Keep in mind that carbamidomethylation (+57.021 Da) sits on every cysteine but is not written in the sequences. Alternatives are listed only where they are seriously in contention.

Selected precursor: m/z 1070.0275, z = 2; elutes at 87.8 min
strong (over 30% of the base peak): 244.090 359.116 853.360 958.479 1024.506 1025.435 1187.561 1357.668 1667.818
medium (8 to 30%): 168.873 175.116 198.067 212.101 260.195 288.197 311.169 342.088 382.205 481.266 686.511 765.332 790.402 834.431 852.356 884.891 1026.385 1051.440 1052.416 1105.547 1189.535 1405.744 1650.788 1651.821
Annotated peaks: 260.20 y2 +LK, 790.40 y7, 1024.51 y9 +PH, 1187.56 y10 +Y, 1357.67 y12 +AV, 1667.82 y15 +PNV, 834.43 y15^2, 244.09 b2 +NE, 359.12 b3 +D, 1650.79 y15-NH3, 342.09 b3-NH3, 765.33 b7-NH3, 212.10 internal-PN, 311.17 internal-PNV, 382.21 internal-PNVA
Match: NEDIPNVAVYPHNGMIDLK
Probability: 0.90
Lower-ranked matches: none close
Modified residues: none
Elemental formula: C94H147N25O30S
Calculated monoisotopic mass: 2138.0466 Da
Error: -2.9 ppm
Cleavages seen: 8 of 18
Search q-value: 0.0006
Source protein: Sodium/potassium-transporting ATPase subunit beta-3 (ATP1B3, P54709)
Protein positions: 195-213
Observed mass: 2138.040 Da
Order not shown by the fragments: N1-E2, P5-V7, A8-V9, P11-H12, N13-D17, L18-K19

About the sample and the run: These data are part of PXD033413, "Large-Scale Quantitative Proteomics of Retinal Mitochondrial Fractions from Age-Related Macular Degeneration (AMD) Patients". The material is from Homo sapiens. Recorded for this sample: material: retinal pigment epithelium, organelle-enriched fraction; clinical group: early AMD (Minnesota Grading System stage 2). The digest was prepared with trypsin. What were the spectra measured on? Orbitrap Fusion Lumos.